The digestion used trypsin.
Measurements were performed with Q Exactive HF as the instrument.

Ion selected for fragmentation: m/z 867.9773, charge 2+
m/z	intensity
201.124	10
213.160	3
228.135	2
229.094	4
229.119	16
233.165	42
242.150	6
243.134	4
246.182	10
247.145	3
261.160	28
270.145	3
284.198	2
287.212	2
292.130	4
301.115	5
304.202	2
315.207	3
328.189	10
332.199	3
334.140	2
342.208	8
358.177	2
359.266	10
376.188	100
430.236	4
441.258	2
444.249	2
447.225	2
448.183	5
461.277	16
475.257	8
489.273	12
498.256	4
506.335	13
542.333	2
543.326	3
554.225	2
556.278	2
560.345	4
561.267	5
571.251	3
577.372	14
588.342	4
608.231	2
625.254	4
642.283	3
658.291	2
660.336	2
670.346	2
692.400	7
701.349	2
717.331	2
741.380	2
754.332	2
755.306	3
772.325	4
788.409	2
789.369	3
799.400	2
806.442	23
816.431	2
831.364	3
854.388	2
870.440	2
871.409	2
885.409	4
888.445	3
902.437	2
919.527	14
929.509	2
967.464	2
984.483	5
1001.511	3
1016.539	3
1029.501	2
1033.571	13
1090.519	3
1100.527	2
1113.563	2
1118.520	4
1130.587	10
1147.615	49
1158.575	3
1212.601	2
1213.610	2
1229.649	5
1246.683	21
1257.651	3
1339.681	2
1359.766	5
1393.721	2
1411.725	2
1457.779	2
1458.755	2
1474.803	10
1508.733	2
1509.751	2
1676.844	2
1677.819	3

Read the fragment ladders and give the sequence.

Precursor (2+) at m/z 867.9773: neutral mass 1733.940 Da.

From the C-terminus, the y series, with water plus one proton (19.018) as its origin:
y2 246.182: +227.164 = a gap consistent with K + V
y3 359.266: +113.084 = L/I
y4 506.335: +147.069 = F
y5 577.372: +71.037 = A
y6 692.400: +115.028 = D
y7 806.442: +114.042 = N
y8 919.527: +113.085 = L/I
y9 1033.571: +114.044 = N
y10 1147.615: +114.044 = N
y11 1246.683: +99.068 = V
y12 1359.766: +113.083 = L/I
y13 1474.803: +115.037 = D
Intact peptide (MH+) less the final y ion: 260.14 = a gap consistent with F + L/I

Reading the b ions from the N-terminus, with a proton (1.007) as the start:
b2 261.160: +260.153 = a gap consistent with F + L/I
b3 376.188: +115.028 = D
b4 489.273: +113.085 = L/I
b5 588.342: +99.069 = V
b7 816.431: +228.089 = a gap consistent with M + P, or N + N
b8 929.509: +113.078 = L/I
b10 1158.575: +229.066 = a gap consistent with D + N

These steps get as far as <gap 260.153>DLVNNLNDAFL<gap 227.164>, leaving the gaps open. L stands for leucine or isoleucine, which have the same mass.

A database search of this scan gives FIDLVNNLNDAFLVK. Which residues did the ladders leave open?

The gap of 260.153 is FI, calculated 260.152.
The gap of 227.164 is VK, calculated 227.163.
Its calculated mass is 1733.935 Da, and the precursor gives 1733.940.

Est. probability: 99%
Marked peaks: 201.124 -> int. ID-CO, 213.160 -> int. LV, 228.135 -> int. NL, 229.094 -> int. NN, 229.119 -> int. ID, 233.165 -> a2, 246.182 -> y2, 261.160 -> b2, 301.115 -> int. NDA, 328.189 -> int. DLV, 332.199 -> int. AFL, 334.140 -> int. DAF, 358.177 -> b3-H2O, 359.266 -> y3, 376.188 -> b3, 447.225 -> int. DAFL, 448.183 -> int. NDAF, 461.277 -> a4, 489.273 -> b4, 506.335 -> y4, 560.345 -> y5-NH3, 577.372 -> y5, 588.342 -> b5, 692.400 -> y6, 799.400 -> b7-NH3, 806.442 -> y7, 816.431 -> b7, 919.527 -> y8, 929.509 -> b8, 1016.539 -> y9-NH3, 1033.571 -> y9, 1130.587 -> y10-NH3, 1147.615 -> y10, 1158.575 -> b10, 1212.601 -> b11-NH3, 1213.610 -> b11-NH3 13C, 1229.649 -> y11-NH3, 1246.683 -> y11, 1359.766 -> y12, 1457.779 -> y13-NH3, 1474.803 -> y13